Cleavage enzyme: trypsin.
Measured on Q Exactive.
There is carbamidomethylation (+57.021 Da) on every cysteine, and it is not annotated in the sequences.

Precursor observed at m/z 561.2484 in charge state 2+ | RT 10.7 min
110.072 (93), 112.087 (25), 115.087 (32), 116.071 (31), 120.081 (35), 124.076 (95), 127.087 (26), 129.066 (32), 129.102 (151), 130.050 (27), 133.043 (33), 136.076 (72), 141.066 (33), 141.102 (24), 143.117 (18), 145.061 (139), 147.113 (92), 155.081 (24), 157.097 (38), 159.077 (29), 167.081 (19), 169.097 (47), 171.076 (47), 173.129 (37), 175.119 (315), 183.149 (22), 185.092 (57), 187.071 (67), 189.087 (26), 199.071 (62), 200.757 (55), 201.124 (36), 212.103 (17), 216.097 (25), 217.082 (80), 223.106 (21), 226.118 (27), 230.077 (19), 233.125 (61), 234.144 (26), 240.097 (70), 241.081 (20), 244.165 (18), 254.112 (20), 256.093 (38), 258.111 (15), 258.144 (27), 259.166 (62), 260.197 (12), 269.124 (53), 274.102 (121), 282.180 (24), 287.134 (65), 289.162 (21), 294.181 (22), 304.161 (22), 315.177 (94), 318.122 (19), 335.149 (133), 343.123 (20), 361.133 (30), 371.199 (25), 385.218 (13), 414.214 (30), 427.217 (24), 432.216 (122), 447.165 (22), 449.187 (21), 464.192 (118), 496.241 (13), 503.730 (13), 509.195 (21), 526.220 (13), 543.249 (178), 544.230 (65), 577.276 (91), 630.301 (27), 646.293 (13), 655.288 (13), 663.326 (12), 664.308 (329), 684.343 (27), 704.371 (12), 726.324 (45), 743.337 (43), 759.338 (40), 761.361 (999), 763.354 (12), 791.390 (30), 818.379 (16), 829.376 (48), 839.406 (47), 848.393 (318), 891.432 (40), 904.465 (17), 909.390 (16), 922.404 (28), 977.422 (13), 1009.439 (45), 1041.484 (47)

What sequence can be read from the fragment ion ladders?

Neutral precursor mass: 1120.482 Da, from m/z 561.2484 at charge 2+.

y series | from C-terminus | start H2O + H+ (19.018):
y1 175.119: +156.101 = R
y2 335.149: +160.030 = C(+57.02)
y3 464.192: +129.043 = E
y4 577.276: +113.084 = L/I
y5 664.308: +87.032 = S
y6 761.361: +97.053 = P
y7 848.393: +87.032 = S
Mass difference, last y ion to MH+: 273.10 = tentatively C(+57.02) + L/I, or S + W, order unknown

b ladder from the N-terminus, baseline proton = 1.007:
b2 145.061: +144.054 = tentatively G + S, order unknown
b3 274.102: +129.041 = E
b4 361.133: +87.031 = S

These steps get as far as <gap 144.054>ESPSLECR, leaving the gaps open. L = Leu or Ile.

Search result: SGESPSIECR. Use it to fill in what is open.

Gap 144.054 -> SG (144.053)
Peptide mass: 1120.482 Da (calculated).

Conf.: 99%
What each peak is: 175.119 (y1) | 335.149 (y2) | 464.192 (y3) | 577.276 (y4) | 664.308 (y5) | 761.361 (y6) | 848.393 (y7) | 145.061 (b2) | 274.102 (b3) | 361.133 (b4) | 318.122 (y2-NH3) | 447.165 (y3-NH3) | 646.293 (y5-H2O) | 256.093 (b3-H2O) | 343.123 (b4-H2O) | 157.097 (internal SP-CO) | 159.077 (internal GE-CO) | 167.081 (internal SP-H2O) | 173.129 (internal SI-CO) | 185.092 (internal SP) | 187.071 (internal GE) | 189.087 (internal ES-CO) | 199.071 (internal ES-H2O) | 201.124 (internal SI) | 217.082 (internal ES) | 427.217 (internal PSIE) | 112.087 (immonium R-NH3) | 133.043 (immonium C(cam))